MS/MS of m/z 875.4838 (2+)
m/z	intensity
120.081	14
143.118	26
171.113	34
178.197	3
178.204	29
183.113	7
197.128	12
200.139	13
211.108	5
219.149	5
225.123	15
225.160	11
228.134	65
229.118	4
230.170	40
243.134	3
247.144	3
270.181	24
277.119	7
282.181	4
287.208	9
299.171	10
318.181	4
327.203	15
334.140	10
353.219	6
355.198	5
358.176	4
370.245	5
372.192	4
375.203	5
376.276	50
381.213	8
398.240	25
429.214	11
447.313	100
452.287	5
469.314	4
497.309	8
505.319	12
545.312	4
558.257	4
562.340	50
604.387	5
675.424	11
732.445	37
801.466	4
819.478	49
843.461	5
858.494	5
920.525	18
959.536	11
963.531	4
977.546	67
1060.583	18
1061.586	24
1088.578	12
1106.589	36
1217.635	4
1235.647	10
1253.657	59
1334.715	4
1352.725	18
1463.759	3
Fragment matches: 376.28 = y1, 447.31 = y2, 562.34 = y3, 675.42 = y4, 732.45 = y5, 819.48 = y6, 920.53 = y7, 977.55 = y8, 1106.59 = y9, 1253.66 = y10, 1352.73 = y11, 171.11 = b2, 270.18 = b3, 398.24 = b4, 497.31 = b5, 545.31 = y3-NH3, 801.47 = y6-H2O, 959.54 = y8-H2O, 1088.58 = y9-H2O, 1235.65 = y10-H2O, 1334.72 = y11-H2O, 1463.76 = y12-NH3, 381.21 = b4-NH3, 143.12 = a2, 370.25 = a4, 469.31 = a5, 200.14 = internal VQ-CO, 219.15 = internal VF-CO, 228.13 = internal VQ, 229.12 = internal ID, 247.14 = internal VF, 277.12 = internal FE, 327.20 = internal VVQ, 334.14 = internal FEG, 375.20 = internal QVF, 120.08 = Imm-F, 230.17 = tag ion
Proposed peptides:
  AVVQVFEGTSGIDAK(+229.16)	firm, 99%
Molecular formula: C75[13C]4H129N18[15N]O25
Theoretical neutral mass: 1748.9512 Da
Precursor mass error: +1.1 ppm
Explained intensity: 79%
Protein: V-type proton ATPase subunit B, brain isoform (Atp6v1b2, P62814)
Observed mass: 1748.953 Da
Stretches of unproven order: A1-V2

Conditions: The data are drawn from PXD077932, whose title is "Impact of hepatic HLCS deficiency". The sample was sourced from Mus musculus. The peptides come from proteins digested with trypsin. MS instrument: Orbitrap Fusion Lumos | fragmentation: HCD.